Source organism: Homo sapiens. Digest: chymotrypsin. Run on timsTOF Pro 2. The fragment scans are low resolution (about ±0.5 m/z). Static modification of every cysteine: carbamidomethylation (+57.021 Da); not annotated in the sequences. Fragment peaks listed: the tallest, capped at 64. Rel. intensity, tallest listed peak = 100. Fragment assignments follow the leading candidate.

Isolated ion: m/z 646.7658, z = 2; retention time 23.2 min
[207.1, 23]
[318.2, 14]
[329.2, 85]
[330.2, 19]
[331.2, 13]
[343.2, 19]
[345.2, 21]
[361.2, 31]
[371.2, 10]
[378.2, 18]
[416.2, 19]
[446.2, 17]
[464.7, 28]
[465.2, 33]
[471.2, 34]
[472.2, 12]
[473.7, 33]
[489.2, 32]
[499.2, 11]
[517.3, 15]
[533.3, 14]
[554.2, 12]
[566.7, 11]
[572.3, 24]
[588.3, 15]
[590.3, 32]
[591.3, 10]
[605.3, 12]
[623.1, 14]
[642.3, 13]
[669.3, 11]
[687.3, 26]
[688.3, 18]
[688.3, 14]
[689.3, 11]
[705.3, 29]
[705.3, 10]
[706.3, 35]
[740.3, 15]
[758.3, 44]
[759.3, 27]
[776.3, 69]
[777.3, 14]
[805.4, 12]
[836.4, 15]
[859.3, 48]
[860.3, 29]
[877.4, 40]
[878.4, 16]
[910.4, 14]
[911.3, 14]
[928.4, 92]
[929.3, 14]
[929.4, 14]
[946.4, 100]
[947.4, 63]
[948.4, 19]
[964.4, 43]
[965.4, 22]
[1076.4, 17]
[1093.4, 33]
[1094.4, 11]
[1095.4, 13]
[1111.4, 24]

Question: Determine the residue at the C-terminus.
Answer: Tyrosine (Y).

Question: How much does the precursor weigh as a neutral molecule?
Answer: Subtract 1.00728 from the m/z and multiply the result by 2: 1291.517 Da.

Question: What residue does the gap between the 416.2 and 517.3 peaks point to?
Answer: The step is 101.1; threonine (T) has residue mass 101.0 and matches it.

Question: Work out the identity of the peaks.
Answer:
m/z 329.2: y2
m/z 343.2: b4-H2O
m/z 361.2: b4
m/z 416.2: y3
m/z 471.2: b5-H2O
m/z 489.2: b5
m/z 499.2: y4-H2O
m/z 517.3: y4
m/z 572.3: b6-H2O
m/z 588.3: y5
m/z 590.3: b6
m/z 591.3: b6 isotope
m/z 687.3: b7-H2O
m/z 705.3: b7
m/z 758.3: b8-H2O
m/z 776.3: b8
m/z 777.3: b8 isotope
m/z 859.3: b9-H2O
m/z 877.4: b9
m/z 878.4: b9 isotope
m/z 946.4: b10-H2O
m/z 947.4: b10-H2O isotope
m/z 964.4: b10
m/z 965.4: b10 isotope
m/z 1093.4: b11-H2O
m/z 1111.4: b11

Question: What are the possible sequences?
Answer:
- SGDTQTDATSFY - 0.99

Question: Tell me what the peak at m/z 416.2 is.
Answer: Ion y3 is the peak at m/z 416.2: the last 3 residues (SFY), charge 1+.

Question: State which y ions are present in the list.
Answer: y2, y3, y4 and y5.